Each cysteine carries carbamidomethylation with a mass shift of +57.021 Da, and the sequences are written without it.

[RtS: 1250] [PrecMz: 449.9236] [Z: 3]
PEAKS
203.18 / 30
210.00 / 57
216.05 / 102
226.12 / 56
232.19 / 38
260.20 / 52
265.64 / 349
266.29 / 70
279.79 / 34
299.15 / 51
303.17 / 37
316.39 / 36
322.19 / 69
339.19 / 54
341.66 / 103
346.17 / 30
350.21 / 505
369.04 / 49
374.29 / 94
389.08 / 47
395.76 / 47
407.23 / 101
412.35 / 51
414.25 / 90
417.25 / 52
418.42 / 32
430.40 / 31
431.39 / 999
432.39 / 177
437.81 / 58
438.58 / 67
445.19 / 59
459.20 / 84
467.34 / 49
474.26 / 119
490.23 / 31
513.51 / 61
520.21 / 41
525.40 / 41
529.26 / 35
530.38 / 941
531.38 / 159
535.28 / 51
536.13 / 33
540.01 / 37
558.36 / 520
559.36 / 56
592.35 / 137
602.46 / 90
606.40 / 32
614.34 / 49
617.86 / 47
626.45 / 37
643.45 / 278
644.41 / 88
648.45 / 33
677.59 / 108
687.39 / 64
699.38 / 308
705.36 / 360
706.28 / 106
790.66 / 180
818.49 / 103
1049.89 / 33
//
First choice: [Acetyl]-AGKCVFIVGAKR [99%]
Modifications: acetylation on the N-terminus
Calculated monoisotopic mass: 1346.7493 Da
Explained intensity: 64%
Cleavages seen: 9 of 11
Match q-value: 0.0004
From protein: 3-ketoacyl-CoA thiolase, mitochondrial (acaa-2, O45552)
Species: Caenorhabditis elegans
Residues the ladder does not order: G2-K3, K11-R12
Assigned peaks:
303.17,y2
374.29,y3
431.39,y4
216.05,y4^2
530.38,y5
265.64,y5^2
643.45,y6
322.19,y6^2
790.66,y7
395.76,y7^2
525.40,y9^2
617.86,y11^2
299.15,b3
459.20,b4
558.36,b5
279.79,b5^2
705.36,b6
818.49,b7
414.25,y4-NH3
626.45,y6-NH3
687.39,b6-H2O
432.39,y4 iso1
531.38,y5 iso1
559.36,b5 iso1
644.41,y6 iso1
706.28,b6 iso1

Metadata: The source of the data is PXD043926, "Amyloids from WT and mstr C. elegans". In terms of species, the sample is from Caenorhabditis elegans. Young adult worms homogenized in NP-40 lysis buffer, Benzonase-treated; insoluble pellet washed, amyloids recovered in water washes and salted out with 200 mM NaCl; trypsin and chymotrypsin digestion; Orbitrap Fusion Lumos LC-MS/MS. Recorded for this sample: strain: N2; genotype: wild type; material: whole worms; time: young adult; extract: amyloid enrichment (water-recovered, NaCl-precipitated insoluble fraction). The protease used was trypsin. Fragment spectra were generated by HCD and measured on Orbitrap Fusion Lumos. Fragment tolerance: 0.5 m/z.